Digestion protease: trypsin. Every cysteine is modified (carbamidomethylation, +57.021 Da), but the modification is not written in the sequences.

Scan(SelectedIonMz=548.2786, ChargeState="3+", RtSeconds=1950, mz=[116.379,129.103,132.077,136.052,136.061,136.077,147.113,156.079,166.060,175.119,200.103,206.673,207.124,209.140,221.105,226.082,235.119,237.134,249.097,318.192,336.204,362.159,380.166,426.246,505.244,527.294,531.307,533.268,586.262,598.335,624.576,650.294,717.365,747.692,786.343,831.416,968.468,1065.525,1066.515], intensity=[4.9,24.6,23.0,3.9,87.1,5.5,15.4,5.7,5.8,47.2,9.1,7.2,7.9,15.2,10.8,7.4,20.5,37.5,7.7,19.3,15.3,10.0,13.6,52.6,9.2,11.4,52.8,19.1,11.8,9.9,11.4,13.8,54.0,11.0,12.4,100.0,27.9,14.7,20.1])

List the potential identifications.
#1 NQHVVPHNGEWAVR	99%

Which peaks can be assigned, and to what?
831.42 = y(7)+ | 717.37 = y(6)+ | 531.31 = y(4)+ | 175.12 = y(1)+ | 237.13 = internal HV | 968.47 = y(8)+ | 235.12 = internal PH | 533.27 = y(9)++ | 336.20 = internal HVV | 209.14 = internal HV-CO | 1065.53 = y(9)+ | 380.17 = b(3)+ | 362.16 = b(3)-H2O+ | 207.12 = internal PH-CO | 226.08 = b(2)-NH3+

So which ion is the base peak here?
That's y(7)+ at m/z 831.416, in other words the last 7 residues (NGEWAVR), charge 1+.

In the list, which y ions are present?
y1, y4, y6, y7, y8 and y9.